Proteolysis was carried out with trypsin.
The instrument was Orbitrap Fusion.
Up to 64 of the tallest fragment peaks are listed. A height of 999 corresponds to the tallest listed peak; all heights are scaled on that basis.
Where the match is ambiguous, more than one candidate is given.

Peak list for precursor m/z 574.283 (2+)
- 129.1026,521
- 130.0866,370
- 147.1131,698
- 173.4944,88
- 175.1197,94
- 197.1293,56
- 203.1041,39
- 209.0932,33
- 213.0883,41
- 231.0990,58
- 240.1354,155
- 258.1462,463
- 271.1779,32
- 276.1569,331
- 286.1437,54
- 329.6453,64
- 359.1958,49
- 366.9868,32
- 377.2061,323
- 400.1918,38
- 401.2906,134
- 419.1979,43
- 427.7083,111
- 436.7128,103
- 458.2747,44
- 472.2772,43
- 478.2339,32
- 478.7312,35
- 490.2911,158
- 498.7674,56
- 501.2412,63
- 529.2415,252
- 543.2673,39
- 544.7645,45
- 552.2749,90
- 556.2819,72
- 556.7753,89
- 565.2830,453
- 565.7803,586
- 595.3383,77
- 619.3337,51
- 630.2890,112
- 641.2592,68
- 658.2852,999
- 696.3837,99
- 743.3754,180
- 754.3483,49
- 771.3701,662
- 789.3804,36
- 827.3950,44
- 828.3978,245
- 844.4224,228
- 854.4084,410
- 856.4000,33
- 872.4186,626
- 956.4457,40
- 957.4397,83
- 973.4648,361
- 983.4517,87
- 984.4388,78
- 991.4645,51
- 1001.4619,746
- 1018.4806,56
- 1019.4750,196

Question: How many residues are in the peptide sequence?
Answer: Residue count: 9.

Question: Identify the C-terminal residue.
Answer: Lysine, K.

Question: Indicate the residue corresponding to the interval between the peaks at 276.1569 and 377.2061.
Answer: The residue matching the gap of 101.0492 is threonine (T), residue mass 101.0477.

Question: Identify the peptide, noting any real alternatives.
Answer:
1. RENEELTEK [0.99]

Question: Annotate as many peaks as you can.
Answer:
* 147.11 = y1
* 276.16 = y2
* 377.21 = y3
* 490.29 = y4
* 619.33 = y5
* 991.46 = y8
* 529.24 = b4
* 658.29 = b5
* 329.65 = b5²⁺
* 771.37 = b6
* 872.42 = b7
* 436.71 = b7²⁺
* 1001.46 = b8
* 129.10 = y1-H2O
* 130.09 = y1-NH3
* 258.15 = y2-H2O
* 359.20 = y3-H2O
* 472.28 = y4-H2O
* 641.26 = b5-NH3
* 754.35 = b6-NH3
* 854.41 = b7-H2O
* 427.71 = b7-H2O²⁺
* 983.45 = b8-H2O
* 984.44 = b8-NH3
* 630.29 = a5
* 743.38 = a6
* 844.42 = a7
* 973.46 = a8
* 565.28 = p-H2O²⁺
* 565.78 = p-NH3²⁺
* 203.10 = int. TE-CO
* 213.09 = int. TE-H2O
* 231.10 = int. TE